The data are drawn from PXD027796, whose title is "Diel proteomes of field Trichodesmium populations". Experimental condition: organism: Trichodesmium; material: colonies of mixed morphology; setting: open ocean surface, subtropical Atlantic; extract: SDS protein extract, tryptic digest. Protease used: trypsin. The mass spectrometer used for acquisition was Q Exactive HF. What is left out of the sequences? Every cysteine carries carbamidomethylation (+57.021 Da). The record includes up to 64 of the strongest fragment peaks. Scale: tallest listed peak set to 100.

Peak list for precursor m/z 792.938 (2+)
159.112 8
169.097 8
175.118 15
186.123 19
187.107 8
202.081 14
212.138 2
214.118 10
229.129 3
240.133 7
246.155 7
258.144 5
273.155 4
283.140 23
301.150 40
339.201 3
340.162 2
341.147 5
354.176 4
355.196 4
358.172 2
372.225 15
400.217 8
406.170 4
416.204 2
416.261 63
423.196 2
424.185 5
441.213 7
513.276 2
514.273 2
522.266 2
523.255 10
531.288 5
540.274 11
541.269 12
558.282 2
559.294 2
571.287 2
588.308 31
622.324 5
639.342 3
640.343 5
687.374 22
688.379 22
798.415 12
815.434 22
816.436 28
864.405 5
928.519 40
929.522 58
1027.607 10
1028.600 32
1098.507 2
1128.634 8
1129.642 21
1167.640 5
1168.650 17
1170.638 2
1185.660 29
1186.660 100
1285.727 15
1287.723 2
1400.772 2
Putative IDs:
  VSNVGTVLQVGDGIAR	0.99
Chemical formula: C67H117N21O23
Matched intensity: 53%
Cleavages seen: 13 of 15
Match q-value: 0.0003
Precursor neutral mass: 1583.861 Da
Fragment matches: 175.118 [y1] | 246.155 [y2] | 416.261 [y4] | 531.288 [y5] | 588.308 [y6] | 687.374 [y7] | 815.434 [y8] | 928.519 [y9] | 1128.634 [y11] | 1185.660 [y12] | 187.107 [b2] | 301.150 [b3] | 400.217 [b4] | 558.282 [b6] | 229.129 [y2-17] | 513.276 [y5-18] | 571.287 [y6-17] | 798.415 [y8-17] | 1167.640 [y12-18] | 169.097 [b2-18] | 283.140 [b3-18] | 540.274 [b6-18] | 639.342 [b7-18] | 159.112 [a2] | 273.155 [a3] | 372.225 [a4] | 186.123 [NV-28 internal] | 202.081 [SN internal] | 214.118 [NV internal] | 240.133 [VGT-18 internal] | 258.144 [VGT internal] | 358.172 [SNVG internal]